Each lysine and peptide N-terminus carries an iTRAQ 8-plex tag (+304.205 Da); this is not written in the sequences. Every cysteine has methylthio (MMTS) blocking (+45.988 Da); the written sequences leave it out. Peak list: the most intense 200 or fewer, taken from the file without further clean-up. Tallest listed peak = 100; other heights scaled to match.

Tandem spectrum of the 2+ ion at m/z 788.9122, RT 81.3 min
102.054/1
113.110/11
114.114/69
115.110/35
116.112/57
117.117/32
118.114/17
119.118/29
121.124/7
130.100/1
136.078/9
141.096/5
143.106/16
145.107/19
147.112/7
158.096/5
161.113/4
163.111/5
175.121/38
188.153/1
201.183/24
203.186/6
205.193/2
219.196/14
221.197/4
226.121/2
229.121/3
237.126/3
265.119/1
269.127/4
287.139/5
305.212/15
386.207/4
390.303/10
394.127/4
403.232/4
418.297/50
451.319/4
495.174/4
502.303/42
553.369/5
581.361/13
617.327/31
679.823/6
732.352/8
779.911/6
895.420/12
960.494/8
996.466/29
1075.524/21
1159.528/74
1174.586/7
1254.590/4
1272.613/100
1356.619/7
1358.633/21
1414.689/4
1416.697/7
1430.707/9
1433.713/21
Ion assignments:
175.121  y1 +R
403.232  y3 +VE
502.303  y4 +V
617.327  y5 +D
732.352  y6 +D
895.420  y7 +Y
996.466  y8 +T
1159.528  y9 +Y
418.297  b1 +L
581.361  b2 +Y
960.494  b5 +TYD
1075.524  b6 +D
1174.586  b7 +V
287.139  y2-NH3
386.207  y3-NH3
390.303  a1
553.369  a2
779.911  precursor-H2O^2+
229.121  internal VE
237.126  internal YT-CO
265.119  internal YT
394.127  internal YDD
495.174  internal TYDD
102.054  immonium E
136.078  immonium Y
305.212  tag ion
113.110  reporter
114.114  reporter
115.110  reporter
116.112  reporter
117.117  reporter
118.114  reporter
119.118  reporter
Likeliest peptide: LYTYDDVVER
Posterior probability: 99%
Monoisotopic mass: 1575.8087 Da
Intensity explained: 68%
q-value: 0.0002
Stretches of unproven order: V8-E9

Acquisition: Species in the dataset: Lupinus albus and Lupinus mutabilis. The sample: material: embryonic axes; time: 96 h in vitro culture; medium: Heller medium. Protease used: trypsin. Recorded on Q Exactive.